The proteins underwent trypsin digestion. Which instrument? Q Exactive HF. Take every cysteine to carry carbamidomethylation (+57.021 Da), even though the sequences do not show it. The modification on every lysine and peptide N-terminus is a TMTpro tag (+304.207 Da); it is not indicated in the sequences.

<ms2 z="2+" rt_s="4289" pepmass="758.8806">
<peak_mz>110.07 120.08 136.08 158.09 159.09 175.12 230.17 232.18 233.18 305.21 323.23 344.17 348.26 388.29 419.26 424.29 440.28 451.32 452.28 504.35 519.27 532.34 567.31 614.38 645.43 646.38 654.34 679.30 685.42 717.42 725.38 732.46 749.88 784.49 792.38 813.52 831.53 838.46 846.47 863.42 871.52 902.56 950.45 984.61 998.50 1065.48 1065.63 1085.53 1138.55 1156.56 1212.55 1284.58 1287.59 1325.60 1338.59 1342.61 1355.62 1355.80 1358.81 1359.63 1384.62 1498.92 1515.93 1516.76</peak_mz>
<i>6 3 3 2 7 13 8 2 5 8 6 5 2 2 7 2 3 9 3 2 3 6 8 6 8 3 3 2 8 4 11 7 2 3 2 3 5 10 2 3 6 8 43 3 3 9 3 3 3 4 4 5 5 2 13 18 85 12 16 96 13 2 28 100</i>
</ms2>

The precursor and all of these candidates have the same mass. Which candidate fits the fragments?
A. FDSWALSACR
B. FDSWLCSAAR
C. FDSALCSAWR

Choice C, FDSALCSAWR. For the b and y ions, the match counts are 7 for A, 7 for B and 15 for C.

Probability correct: 99%
Fragment matches: 120.08: immonium F, 158.09: y1-NH3+, 159.09: immonium W, 175.12: y1+, 305.21: tag ion, 344.17: y2-NH3+, 424.29: a1+, 452.28: b1+, 519.27: y4+, 567.31: b2+, 654.34: b3+, 679.30: y5+, 725.38: b4+, 749.88: precursor-H2O++, 792.38: y6+, 838.46: b5+, 863.42: y7+, 950.45: y8+, 998.50: b6+, 1065.48: y9+, 1085.53: b7+, 1138.55: b8-H2O+, 1156.56: b8+, 1516.76: precursor+